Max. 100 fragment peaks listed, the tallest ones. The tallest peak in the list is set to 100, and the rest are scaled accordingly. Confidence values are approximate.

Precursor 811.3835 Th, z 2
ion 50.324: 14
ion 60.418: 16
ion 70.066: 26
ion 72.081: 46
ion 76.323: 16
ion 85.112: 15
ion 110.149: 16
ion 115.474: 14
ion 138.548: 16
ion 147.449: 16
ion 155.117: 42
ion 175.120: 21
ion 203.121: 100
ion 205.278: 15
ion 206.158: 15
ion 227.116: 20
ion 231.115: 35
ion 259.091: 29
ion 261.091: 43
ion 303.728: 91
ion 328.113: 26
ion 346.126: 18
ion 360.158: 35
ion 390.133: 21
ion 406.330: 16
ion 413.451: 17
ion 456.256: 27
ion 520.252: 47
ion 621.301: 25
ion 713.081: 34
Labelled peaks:
y1: 175.120
y4: 520.252
y5: 621.301
b2: 231.115
b3: 360.158
y4-CH4SO: 456.256
a2: 203.121
int EES-H2O: 328.113
int EES: 346.126
int MEE: 390.133
immonium P: 70.066
immonium V: 72.081
Proposed sequence: VMEESPAASVTPTM(ox)R (prob. 90%)
Mods: oxidation on M14; Formula: C66H112N18O25S2; Calculated mass: 1620.7487 Da; Cleavages seen: 5 of 14; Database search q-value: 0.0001; Order not shown by the fragments: V1-M2, E4-V10, P12-M14

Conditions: Sample from Fructobacillus tropaeoli. Sample details: strain: CRL 2034; material: cell-free extract; medium: MRSf; time: 24 h growth; extract: size-exclusion chromatography selenium peak fraction, trypsin digest. The proteins had been digested by trypsin. Instrument = Q Exactive HF; fragmentation = HCD.